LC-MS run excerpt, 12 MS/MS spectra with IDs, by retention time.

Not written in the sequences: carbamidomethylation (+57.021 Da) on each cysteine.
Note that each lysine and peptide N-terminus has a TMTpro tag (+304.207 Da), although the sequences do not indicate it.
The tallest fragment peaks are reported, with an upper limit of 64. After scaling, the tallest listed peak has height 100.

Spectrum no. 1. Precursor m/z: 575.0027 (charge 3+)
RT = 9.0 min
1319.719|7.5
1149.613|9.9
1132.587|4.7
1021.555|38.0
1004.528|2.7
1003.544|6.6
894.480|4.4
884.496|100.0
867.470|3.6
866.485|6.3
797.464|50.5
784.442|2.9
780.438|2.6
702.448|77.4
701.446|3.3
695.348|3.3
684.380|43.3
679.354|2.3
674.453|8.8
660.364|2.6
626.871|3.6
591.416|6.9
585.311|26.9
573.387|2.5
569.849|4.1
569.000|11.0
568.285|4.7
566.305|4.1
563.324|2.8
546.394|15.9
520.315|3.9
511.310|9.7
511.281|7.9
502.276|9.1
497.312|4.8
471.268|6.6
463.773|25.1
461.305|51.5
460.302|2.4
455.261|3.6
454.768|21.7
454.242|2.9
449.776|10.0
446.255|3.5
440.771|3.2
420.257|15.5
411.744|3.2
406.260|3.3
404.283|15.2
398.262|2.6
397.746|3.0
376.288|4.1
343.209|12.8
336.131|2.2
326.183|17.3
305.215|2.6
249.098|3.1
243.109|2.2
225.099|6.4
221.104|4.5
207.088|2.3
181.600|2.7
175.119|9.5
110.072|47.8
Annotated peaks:
175.119	y(1)+
343.209	y(3)+
471.268	y(4)+
585.311	y(5)+
684.380	y(6)+
797.464	y(7)+
884.496	y(8)+
1021.555	y(9)+
511.281	y(9)++
1149.613	y(10)+
1319.719	y(12)+
660.364	y(12)++
404.283	b(1)+
461.305	b(2)+
702.448	b(4)+
420.257	b(5)++
463.773	b(6)++
520.315	b(7)++
569.849	b(8)++
626.871	b(9)++
326.183	y(3)-NH3+
454.242	y(4)-NH3+
568.285	y(5)-NH3+
780.438	y(7)-NH3+
866.485	y(8)-H2O+
867.470	y(8)-NH3+
1003.544	y(9)-H2O+
1004.528	y(9)-NH3+
502.276	y(9)-H2O++
1132.587	y(10)-NH3+
566.305	y(10)-H2O++
411.744	b(5)-NH3++
454.768	b(6)-H2O++
455.261	b(6)-NH3++
511.310	b(7)-H2O++
376.288	a(1)+
546.394	a(3)+
674.453	a(4)+
569.000	precursor-H2O+++
207.088	internal HS-H2O
225.099	internal HS
243.109	internal NQ
110.072	imm. H
305.215	intact tag
Candidate sequences:
* VGIQHSLVNQPAR, very strong, 99%
Monoisotopic mass: 1721.9861 Da; Intensity explained: 91%; Residues the ladder does not order: P11-A12

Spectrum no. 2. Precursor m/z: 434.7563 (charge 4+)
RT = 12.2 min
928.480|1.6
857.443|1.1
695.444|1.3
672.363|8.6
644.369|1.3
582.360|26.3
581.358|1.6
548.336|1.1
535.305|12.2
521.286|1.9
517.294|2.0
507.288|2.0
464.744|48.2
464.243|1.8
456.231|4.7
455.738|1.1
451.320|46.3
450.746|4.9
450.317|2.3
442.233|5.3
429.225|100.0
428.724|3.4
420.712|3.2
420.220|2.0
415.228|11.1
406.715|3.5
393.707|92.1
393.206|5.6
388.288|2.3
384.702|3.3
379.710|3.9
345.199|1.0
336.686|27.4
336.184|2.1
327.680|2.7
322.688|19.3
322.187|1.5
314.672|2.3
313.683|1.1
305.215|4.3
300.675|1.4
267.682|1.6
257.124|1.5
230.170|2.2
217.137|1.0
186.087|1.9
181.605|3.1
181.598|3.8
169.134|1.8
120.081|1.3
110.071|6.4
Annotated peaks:
451.320	y(1)+
582.360	y(2)+
695.444	y(3)+
535.305	b(2)+
672.363	b(3)+
336.686	b(3)++
393.707	b(4)++
857.443	b(5)+
429.225	b(5)++
928.480	b(6)+
464.744	b(6)++
521.286	b(7)++
517.294	b(2)-H2O+
327.680	b(3)-H2O++
384.702	b(4)-H2O++
420.220	b(5)-H2O++
420.712	b(5)-NH3++
455.738	b(6)-H2O++
456.231	b(6)-NH3++
644.369	a(3)+
186.087	internal NA
257.124	internal NAA
110.071	imm. H
305.215	intact tag
Candidate sequences:
* ETHNAAIIMK, very strong, 99%
Monoisotopic mass: 1734.9948 Da; Intensity explained: 81%; Residues the ladder does not order: E1-T2

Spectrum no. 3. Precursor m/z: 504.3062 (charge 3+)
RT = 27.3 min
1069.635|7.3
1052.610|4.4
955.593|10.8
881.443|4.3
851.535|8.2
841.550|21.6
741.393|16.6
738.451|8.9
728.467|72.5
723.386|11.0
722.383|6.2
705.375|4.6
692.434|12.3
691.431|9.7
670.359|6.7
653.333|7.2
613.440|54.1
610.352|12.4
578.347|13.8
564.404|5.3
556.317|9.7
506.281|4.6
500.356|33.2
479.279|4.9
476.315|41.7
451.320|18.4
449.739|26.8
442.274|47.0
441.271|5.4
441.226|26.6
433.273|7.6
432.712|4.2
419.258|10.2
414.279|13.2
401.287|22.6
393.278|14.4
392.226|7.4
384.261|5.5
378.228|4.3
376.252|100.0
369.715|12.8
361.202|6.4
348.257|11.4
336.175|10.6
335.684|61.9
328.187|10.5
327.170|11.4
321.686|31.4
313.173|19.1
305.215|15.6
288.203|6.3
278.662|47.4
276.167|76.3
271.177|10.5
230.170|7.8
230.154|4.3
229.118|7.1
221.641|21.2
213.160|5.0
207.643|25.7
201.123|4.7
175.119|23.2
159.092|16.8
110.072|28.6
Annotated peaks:
175.119	y(1)+
288.203	y(2)+
401.287	y(3)+
500.356	y(4)+
613.440	y(5)+
728.467	y(6)+
841.550	y(7)+
955.593	y(8)+
1069.635	y(9)+
442.274	b(1)+
221.641	b(1)++
556.317	b(2)+
278.662	b(2)++
670.359	b(3)+
335.684	b(3)++
392.226	b(4)++
449.739	b(5)++
506.281	b(6)++
271.177	y(2)-NH3+
384.261	y(3)-NH3+
1052.610	y(9)-NH3+
653.333	b(3)-NH3+
327.170	b(3)-NH3++
881.443	b(5)-NH3+
441.226	b(5)-NH3++
414.279	a(1)+
201.123	internal LD-CO
213.160	internal LV
229.118	internal LD
328.187	internal DLV
441.271	internal LDLV
110.072	imm. H
305.215	intact tag
Candidate sequences:
* HNNLDLVIIR, very strong, 99%
Monoisotopic mass: 1509.8952 Da; Intensity explained: 55%; Residues the ladder does not order: none

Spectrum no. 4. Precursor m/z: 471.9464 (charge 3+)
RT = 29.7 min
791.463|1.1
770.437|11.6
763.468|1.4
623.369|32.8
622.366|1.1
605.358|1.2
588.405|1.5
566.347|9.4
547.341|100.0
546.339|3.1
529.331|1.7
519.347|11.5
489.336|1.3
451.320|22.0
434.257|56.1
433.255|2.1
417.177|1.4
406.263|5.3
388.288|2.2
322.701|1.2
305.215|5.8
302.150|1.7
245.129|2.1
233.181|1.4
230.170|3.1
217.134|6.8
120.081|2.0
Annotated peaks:
451.320	y(1)+
566.347	y(2)+
623.369	y(3)+
770.437	y(4)+
434.257	b(1)+
547.341	b(2)+
791.463	b(4)+
605.358	y(3)-H2O+
529.331	b(2)-H2O+
406.263	a(1)+
519.347	a(2)+
763.468	a(4)+
217.134	internal PF-CO
245.129	internal PF
302.150	internal PFG
417.177	internal PFGD
120.081	imm. F
305.215	intact tag
Candidate sequences:
* ELPFGDK, very strong, 99%
Monoisotopic mass: 1412.8161 Da; Intensity explained: 94%; Residues the ladder does not order: none

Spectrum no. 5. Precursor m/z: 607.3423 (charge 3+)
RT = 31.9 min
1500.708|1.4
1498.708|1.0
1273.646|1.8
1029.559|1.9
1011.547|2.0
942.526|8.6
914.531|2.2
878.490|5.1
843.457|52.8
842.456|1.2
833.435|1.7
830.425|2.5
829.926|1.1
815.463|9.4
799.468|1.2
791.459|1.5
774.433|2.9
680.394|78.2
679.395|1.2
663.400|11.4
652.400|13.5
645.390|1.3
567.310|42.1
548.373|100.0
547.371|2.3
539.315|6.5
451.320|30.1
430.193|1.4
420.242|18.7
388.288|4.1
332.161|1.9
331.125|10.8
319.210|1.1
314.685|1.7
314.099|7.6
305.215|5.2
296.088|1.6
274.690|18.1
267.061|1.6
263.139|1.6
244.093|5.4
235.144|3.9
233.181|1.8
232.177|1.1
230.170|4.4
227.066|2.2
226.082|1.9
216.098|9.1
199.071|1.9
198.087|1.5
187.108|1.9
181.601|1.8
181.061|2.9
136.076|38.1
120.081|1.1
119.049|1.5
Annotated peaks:
451.320	y(1)+
548.373	y(2)+
274.690	y(2)++
663.400	y(3)+
791.459	y(4)+
878.490	y(5)+
420.242	b(1)+
567.310	b(2)+
680.394	b(3)+
843.457	b(4)+
942.526	b(5)+
1029.559	b(6)+
645.390	y(3)-H2O+
774.433	y(4)-NH3+
1011.547	b(6)-H2O+
539.315	a(2)+
652.400	a(3)+
815.463	a(4)+
914.531	a(5)+
187.108	internal VS
198.087	internal SQ-H2O
216.098	internal SQ
235.144	internal YV-CO
244.093	internal QD
263.139	internal YV
331.125	internal SQD
430.193	internal VSQD
120.081	imm. F
136.076	imm. Y
305.215	intact tag
Candidate sequences:
* DFIYVSQDPK, very strong, 99%
Monoisotopic mass: 1819.0013 Da; Intensity explained: 90%; Residues the ladder does not order: none

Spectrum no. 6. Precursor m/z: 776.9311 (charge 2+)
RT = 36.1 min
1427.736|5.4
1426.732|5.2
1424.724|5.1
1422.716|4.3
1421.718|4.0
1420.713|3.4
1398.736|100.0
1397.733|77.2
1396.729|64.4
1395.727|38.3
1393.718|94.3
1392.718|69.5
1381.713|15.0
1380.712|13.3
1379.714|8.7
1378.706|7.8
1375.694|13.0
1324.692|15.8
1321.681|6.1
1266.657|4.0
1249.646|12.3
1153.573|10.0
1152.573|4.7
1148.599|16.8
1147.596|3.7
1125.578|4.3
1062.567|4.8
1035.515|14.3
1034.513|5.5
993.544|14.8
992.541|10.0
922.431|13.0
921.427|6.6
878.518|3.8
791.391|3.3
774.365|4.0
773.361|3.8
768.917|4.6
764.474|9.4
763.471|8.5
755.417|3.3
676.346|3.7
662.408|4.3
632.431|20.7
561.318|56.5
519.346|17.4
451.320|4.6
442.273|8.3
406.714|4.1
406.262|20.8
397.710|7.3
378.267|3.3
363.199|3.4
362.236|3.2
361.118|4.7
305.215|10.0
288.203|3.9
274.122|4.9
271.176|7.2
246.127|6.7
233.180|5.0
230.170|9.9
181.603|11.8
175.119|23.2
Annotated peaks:
175.119	y(1)+
288.203	y(2)+
561.318	y(4)+
676.346	y(5)+
921.427	y(7)+
1034.513	y(8)+
1147.596	y(9)+
406.262	b(1)+
519.346	b(2)+
632.431	b(3)+
763.471	b(4)+
992.541	b(6)+
1152.573	b(7)+
271.176	y(2)-NH3+
773.361	y(6)-NH3+
378.267	a(1)+
361.118	internal MND
305.215	intact tag
Candidate sequences:
* TIIMNDCIIR, very strong, 99%
Monoisotopic mass: 1551.8438 Da; Intensity explained: 22%; Residues the ladder does not order: none

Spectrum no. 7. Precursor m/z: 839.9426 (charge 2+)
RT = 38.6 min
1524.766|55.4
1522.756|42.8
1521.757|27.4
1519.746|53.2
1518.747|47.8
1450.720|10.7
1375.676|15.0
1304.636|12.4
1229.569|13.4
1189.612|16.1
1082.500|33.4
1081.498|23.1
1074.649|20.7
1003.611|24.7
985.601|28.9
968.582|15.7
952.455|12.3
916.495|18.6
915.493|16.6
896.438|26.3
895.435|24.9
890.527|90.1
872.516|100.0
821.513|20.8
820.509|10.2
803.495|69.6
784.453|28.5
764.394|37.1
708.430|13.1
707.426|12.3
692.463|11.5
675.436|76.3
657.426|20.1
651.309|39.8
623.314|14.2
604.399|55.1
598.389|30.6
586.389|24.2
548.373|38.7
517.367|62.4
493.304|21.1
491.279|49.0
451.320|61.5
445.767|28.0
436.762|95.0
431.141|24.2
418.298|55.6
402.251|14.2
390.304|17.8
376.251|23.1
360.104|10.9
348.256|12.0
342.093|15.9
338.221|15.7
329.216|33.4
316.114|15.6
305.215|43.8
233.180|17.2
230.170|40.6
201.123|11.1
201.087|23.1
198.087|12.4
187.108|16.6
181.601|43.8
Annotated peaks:
451.320	y(1)+
598.389	y(2)+
784.453	y(4)+
915.493	y(5)+
376.251	b(1)+
491.279	b(2)+
651.309	b(3)+
764.394	b(4)+
895.435	b(5)+
952.455	b(6)+
1081.498	b(7)+
348.256	a(1)+
623.314	a(3)+
305.215	intact tag
896.438	b(5)+ isotope
916.495	y(5)+ isotope
Candidate sequences:
* ADCLMGEFK, very strong, 99%
Monoisotopic mass: 1677.8715 Da; Intensity explained: 23%; Residues the ladder does not order: none

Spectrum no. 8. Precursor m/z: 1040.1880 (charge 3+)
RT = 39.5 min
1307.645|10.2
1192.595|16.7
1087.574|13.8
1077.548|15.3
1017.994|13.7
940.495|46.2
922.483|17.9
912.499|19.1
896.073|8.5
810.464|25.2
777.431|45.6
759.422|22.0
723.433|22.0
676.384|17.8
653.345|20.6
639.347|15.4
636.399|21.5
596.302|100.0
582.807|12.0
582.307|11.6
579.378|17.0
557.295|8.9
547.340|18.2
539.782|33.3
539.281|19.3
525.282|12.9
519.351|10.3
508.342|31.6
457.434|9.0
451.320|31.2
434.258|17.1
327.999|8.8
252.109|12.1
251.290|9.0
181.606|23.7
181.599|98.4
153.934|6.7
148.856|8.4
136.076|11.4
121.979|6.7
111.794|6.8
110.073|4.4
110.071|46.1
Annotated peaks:
451.320	y(1)+
508.342	y(2)+
579.378	y(3)+
636.399	y(4)+
723.433	y(5)+
810.464	y(6)+
434.258	b(1)+
547.340	b(2)+
676.384	b(3)+
777.431	b(4)+
940.495	b(5)+
1077.548	b(6)+
539.281	b(6)++
596.302	b(7)++
759.422	b(4)-H2O+
922.483	b(5)-H2O+
519.351	a(2)+
912.499	a(5)+
252.109	internal HN
110.071	imm. H
136.076	imm. Y
Candidate sequences:
* EIETYHNLLEGGQEDFESSGAGK, very strong, 99%
Monoisotopic mass: 3117.5388 Da; Intensity explained: 61%; Residues the ladder does not order: L8-E17

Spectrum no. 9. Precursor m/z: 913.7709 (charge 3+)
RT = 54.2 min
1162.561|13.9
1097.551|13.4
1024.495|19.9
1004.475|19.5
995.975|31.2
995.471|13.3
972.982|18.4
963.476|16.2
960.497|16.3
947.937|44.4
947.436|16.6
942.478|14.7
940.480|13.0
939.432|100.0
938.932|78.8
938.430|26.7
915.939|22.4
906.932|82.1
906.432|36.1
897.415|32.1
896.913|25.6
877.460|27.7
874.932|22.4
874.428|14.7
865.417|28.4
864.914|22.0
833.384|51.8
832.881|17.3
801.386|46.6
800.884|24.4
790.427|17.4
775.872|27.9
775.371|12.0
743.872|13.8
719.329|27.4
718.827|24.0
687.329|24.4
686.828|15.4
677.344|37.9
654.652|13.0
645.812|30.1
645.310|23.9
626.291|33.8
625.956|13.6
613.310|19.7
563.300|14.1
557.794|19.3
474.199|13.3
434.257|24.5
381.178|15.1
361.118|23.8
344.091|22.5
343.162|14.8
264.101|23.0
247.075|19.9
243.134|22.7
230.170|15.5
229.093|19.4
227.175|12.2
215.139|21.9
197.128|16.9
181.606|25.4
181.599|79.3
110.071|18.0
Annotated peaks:
264.101	y(2)+
434.257	b(1)+
563.300	b(2)+
677.344	b(3)+
790.427	b(4)+
877.460	b(5)+
1024.495	b(6)+
645.310	b(8)++
718.827	b(9)++
775.371	b(10)++
832.881	b(11)++
896.913	b(12)++
947.436	b(13)++
247.075	y(2)-NH3+
361.118	y(3)-NH3+
474.199	y(4)-NH3+
960.497	b(6)-CH4SO+
1097.551	b(7)-CH4SO+
938.430	b(13)-H2O++
995.471	b(14)-NH3++
110.071	imm. H
645.812	b(8)++ isotope
719.329	b(9)++ isotope
897.415	b(12)++ isotope
995.975	b(14)-NH3++ isotope
Candidate sequences:
* EENLSM[+15.9949]HQM[+15.9949]LDQTLLELNNM, very strong, 99%
Monoisotopic mass: 2738.2886 Da; Intensity explained: 33%; Residues the ladder does not order: H7-Q8, L14-N18, N19-M20

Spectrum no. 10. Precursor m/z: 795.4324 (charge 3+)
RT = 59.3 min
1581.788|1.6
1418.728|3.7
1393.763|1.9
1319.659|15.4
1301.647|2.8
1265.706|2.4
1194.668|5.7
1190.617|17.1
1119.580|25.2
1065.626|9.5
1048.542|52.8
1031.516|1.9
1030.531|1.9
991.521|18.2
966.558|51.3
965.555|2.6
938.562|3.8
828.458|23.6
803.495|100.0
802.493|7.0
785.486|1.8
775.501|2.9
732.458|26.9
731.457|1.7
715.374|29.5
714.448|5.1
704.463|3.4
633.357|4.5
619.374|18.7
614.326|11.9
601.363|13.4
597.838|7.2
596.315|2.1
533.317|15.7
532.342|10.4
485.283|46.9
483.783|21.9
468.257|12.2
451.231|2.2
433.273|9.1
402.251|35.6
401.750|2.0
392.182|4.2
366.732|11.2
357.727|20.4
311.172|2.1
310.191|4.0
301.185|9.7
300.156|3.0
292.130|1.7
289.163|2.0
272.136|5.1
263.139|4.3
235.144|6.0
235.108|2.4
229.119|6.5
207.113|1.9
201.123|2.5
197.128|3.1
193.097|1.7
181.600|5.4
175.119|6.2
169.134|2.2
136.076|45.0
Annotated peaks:
175.119	y(1)+
289.163	y(2)+
485.283	y(4)+
614.326	y(5)+
715.374	y(6)+
828.458	y(7)+
991.521	y(8)+
1048.542	y(9)+
1119.580	y(10)+
1190.617	y(11)+
1319.659	y(12)+
1418.728	y(13)+
1581.788	y(14)+
433.273	b(1)+
532.342	b(2)+
619.374	b(3)+
732.458	b(4)+
803.495	b(5)+
966.558	b(6)+
1065.626	b(7)+
1194.668	b(8)+
1265.706	b(9)+
1393.763	b(11)+
272.136	y(2)-NH3+
468.257	y(4)-NH3+
596.315	y(5)-H2O+
1030.531	y(9)-H2O+
1031.516	y(9)-NH3+
1301.647	y(12)-H2O+
601.363	b(3)-H2O+
714.448	b(4)-H2O+
785.486	b(5)-H2O+
704.463	a(4)+
775.501	a(5)+
938.562	a(6)+
169.134	internal PV-CO
197.128	internal PV
201.123	internal SL
207.113	internal AY-CO
229.119	internal VE
235.108	internal AY
235.144	internal YV-CO
263.139	internal YV
292.130	internal AGY
300.156	internal VEA
311.172	internal PVN
392.182	internal YVE
136.076	imm. Y
Candidate sequences:
* QVSLAYVEAAGYLTEPVNR, very strong, 99%
Monoisotopic mass: 2383.2708 Da; Intensity explained: 81%; Residues the ladder does not order: P16-V17

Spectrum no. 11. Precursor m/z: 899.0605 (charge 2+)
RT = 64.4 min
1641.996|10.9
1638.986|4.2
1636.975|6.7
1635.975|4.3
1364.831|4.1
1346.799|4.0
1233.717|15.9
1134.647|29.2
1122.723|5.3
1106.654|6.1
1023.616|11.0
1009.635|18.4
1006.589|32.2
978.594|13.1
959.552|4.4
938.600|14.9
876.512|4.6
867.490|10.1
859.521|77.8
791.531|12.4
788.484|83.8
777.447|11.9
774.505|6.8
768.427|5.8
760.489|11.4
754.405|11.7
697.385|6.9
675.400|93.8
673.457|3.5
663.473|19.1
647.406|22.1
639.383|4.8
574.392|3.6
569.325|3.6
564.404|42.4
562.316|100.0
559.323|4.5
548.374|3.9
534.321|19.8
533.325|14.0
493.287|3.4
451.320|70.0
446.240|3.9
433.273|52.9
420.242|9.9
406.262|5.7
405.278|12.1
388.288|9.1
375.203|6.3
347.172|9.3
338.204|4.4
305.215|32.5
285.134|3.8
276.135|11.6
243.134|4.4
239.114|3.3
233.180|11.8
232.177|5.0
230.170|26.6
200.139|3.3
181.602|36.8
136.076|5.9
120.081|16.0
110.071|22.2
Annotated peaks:
451.320	y(1)+
564.404	y(2)+
663.473	y(3)+
791.531	y(4)+
938.600	y(5)+
1009.635	y(6)+
1122.723	y(7)+
433.273	b(1)+
562.316	b(2)+
675.400	b(3)+
788.484	b(4)+
859.521	b(5)+
1006.589	b(6)+
1134.647	b(7)+
1233.717	b(8)+
1346.799	b(9)+
774.505	y(4)-NH3+
405.278	a(1)+
534.321	a(2)+
647.406	a(3)+
760.489	a(4)+
978.594	a(6)+
1106.654	a(7)+
243.134	internal EL
276.135	internal FQ
347.172	internal AFQ
375.203	internal FQV
446.240	internal AFQV
120.081	imm. F
305.215	intact tag
Candidate sequences:
* QELLAFQVLK, very strong, 99%
Monoisotopic mass: 1796.1057 Da; Intensity explained: 75%; Residues the ladder does not order: none

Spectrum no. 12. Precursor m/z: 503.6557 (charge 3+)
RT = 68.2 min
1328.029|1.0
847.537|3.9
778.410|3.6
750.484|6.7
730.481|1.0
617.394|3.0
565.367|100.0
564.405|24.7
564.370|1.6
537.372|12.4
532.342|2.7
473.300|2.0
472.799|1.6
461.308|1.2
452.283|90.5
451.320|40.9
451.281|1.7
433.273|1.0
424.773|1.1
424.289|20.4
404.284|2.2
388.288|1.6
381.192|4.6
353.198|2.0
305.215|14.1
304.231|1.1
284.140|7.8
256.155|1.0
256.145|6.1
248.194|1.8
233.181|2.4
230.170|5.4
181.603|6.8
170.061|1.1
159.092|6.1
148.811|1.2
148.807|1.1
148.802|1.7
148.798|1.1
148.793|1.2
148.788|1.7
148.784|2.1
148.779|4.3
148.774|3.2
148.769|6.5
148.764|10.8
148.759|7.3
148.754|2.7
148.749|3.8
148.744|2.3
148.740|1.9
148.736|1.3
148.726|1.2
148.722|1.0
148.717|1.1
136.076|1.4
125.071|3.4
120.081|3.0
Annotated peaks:
451.320	y(1)+
564.405	y(2)+
750.484	y(3)+
847.537	y(4)+
472.799	y(5)++
452.283	b(1)+
565.367	b(2)+
424.289	a(1)+
537.372	a(2)+
256.145	internal PW-CO
284.140	internal PW
381.192	internal PPW
120.081	imm. F
159.092	imm. W
305.215	intact tag
Candidate sequences:
* FIPPWLK, very strong, 99%
Monoisotopic mass: 1507.9412 Da; Intensity explained: 76%; Residues the ladder does not order: none

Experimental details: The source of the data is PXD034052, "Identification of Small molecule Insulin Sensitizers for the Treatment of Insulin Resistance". Origin (species): Mus musculus. The study develops a luminescence-based high-throughput assay for GLUT4 translocation and identifies a small-molecule insulin sensitizer that acts through Unc119 proteins, independently of PPAR. Proteomics samples were TMTpro 16-plex labelled, pooled and fractionated, so each run holds a mix of conditions. The sample: multiplex: pooled TMTpro-16plex channels of mixed experimental conditions. The peptides come from proteins digested with trypsin. The instrument was Orbitrap Eclipse, and the fragmentation method was HCD.